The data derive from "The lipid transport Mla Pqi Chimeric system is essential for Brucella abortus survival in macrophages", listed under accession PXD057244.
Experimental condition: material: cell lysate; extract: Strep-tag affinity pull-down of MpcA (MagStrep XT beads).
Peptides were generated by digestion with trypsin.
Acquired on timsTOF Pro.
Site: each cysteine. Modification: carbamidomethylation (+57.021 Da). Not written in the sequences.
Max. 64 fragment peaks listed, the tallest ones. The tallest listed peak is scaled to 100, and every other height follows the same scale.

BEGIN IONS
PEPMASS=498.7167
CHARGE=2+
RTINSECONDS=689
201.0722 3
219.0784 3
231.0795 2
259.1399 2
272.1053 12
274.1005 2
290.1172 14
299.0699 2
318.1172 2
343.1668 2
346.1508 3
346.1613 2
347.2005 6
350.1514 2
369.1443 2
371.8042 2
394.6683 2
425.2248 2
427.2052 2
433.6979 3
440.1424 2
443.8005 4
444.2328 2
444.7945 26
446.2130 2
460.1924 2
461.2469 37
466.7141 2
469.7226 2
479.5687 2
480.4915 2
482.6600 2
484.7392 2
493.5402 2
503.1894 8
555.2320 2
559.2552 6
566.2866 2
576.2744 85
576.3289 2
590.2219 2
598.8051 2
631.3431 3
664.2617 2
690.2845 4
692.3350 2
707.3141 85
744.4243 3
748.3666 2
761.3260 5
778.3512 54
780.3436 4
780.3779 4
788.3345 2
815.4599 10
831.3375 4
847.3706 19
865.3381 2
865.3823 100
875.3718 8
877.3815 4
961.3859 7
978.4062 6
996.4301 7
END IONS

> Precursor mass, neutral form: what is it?
With 1.00728 as the proton mass, (m/z − 1.00728) × 2 = 995.419 Da.

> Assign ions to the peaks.
- y(3) +ATR, 347.2005
- y(4) +N, 461.2469
- y(5) +D, 576.2744
- y(6) +M, 707.3141
- y(7) +A, 778.3512
- y(8) +S, 865.3823
- b(2) +MS, 219.0784
- b(3) +A, 290.1172
- y(2)-NH3, 259.1399
- y(6)-NH3, 690.2845
- y(7)-NH3, 761.3260
- y(8)-H2O, 847.3706
- b(2)-H2O, 201.0722
- b(3)-H2O, 272.1053
- p, 996.4301

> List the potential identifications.
  MSAMDNATR	0.99

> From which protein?
ATP synthase gamma chain (atpG, Q57B87), residues 249 to 257.

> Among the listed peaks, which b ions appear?
b2 and b3.

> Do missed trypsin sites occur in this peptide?
None were missed.

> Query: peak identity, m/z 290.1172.
The identity of the m/z 290.1172 peak is b(3): the first 3 residues (MSA), charge 1+.